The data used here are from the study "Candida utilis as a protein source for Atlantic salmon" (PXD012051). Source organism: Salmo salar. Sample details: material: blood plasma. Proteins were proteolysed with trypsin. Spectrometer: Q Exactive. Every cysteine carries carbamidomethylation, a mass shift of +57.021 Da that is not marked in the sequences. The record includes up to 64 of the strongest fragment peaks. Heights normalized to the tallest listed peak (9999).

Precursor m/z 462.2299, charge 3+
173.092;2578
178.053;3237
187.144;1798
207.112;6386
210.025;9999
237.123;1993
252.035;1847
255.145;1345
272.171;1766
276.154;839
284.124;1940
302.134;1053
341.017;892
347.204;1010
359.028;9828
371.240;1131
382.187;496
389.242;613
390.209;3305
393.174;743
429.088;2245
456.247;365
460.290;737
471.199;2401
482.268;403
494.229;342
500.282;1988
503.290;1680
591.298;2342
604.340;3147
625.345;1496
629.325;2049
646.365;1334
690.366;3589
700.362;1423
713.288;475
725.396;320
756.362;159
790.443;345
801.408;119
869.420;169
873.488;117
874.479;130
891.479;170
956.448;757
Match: HFADLTAEEVPR
Conf.: 0.90
Could also be: n/a
Modifications: none | Formula: C61H93N17O20 | Calculated monoisotopic mass: 1383.6783 Da | Precursor error: -7.5 ppm | Matched intensity: 16% | Protein match: Cystein proteinase inhibitor protein salarin (salarin, Q70SU8) | Protein positions: 325-336 | Taxon: Salmo salar | Specificity: one end was not made by the enzyme
Annotated peaks: 255.15 y2-NH3, 272.17 y2, 371.24 y3, 471.20 b4, 482.27 y4-H2O, 500.28 y4, 629.33 y5, 700.36 y6, 756.36 b7, 801.41 y7